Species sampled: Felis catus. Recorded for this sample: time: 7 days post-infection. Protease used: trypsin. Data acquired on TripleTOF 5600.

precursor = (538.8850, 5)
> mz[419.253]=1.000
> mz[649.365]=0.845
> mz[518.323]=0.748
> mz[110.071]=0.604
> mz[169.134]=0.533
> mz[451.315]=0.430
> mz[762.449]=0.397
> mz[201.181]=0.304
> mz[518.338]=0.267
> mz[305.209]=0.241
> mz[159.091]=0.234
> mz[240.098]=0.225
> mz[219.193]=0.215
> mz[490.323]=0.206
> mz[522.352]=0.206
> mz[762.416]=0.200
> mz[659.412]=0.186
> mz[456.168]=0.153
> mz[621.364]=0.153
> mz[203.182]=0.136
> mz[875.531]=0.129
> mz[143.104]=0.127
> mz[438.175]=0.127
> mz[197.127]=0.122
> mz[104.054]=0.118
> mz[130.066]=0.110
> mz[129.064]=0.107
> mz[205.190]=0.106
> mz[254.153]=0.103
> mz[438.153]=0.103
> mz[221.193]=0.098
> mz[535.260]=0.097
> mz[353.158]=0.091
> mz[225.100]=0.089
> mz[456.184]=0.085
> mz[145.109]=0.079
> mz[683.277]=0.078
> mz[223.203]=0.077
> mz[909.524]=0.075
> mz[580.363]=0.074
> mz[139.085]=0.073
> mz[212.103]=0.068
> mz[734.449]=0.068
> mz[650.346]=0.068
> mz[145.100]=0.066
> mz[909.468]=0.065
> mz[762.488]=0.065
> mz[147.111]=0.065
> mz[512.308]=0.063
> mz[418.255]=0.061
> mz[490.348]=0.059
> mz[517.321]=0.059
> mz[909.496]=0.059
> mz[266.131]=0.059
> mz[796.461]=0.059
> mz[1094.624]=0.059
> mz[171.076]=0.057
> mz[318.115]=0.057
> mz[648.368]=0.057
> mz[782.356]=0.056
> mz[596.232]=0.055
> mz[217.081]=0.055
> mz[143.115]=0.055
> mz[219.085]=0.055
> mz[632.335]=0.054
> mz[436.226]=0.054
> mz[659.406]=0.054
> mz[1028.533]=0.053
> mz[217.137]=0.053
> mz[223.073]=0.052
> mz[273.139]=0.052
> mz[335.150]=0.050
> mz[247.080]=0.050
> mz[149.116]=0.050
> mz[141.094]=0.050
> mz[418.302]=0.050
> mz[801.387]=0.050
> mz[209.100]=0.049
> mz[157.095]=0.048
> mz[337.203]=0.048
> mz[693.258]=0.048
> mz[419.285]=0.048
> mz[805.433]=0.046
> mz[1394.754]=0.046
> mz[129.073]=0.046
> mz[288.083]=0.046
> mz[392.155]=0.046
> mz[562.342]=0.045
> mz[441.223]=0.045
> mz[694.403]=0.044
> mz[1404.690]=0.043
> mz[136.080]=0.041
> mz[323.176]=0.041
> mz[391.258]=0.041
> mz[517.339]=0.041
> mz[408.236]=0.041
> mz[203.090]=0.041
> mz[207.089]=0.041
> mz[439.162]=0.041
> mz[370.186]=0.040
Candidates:
- [iTRAQ8plex]-NVMLLPVGSADDGAHSQNEK[iTRAQ8plex] (99%)
Modified residues: an iTRAQ 8-plex tag on the N-terminus and an iTRAQ 8-plex tag on K20 | Calculated mass: 2689.3955 Da | Backbone bonds with an ion: 9 of 19 | Protein: Cytosolic non-specific dipeptidase (CNDP2, A0ABI7X4T6) | Location: 431-450 | Taxon: Felis catus | Residues whose order the peaks leave open: P6-H15, S16-Q17
Fragment matches: 104.054 is immonium M, 110.071 is immonium H, 129.064 is internal-GA, 169.134 is internal-PV-CO, 197.127 is internal-PV, 207.089 is internal-HS-H2O, 225.100 is internal-HS, 288.083 is internal-DDG, 353.158 is internal-HSQ, 391.258 is a1, 419.253 is b1, 451.315 is y1, 490.323 is a2, 518.323 is b2, 562.342 is y2-H2O, 580.363 is y2, 621.364 is a3, 632.335 is b3-NH3, 649.365 is b3, 694.403 is y3, 734.449 is a4, 762.449 is b4, 801.387 is y13-H2O 2+, 805.433 is y4-NH3, 875.531 is b5, 909.496 is y5, 1028.533 is y6-H2O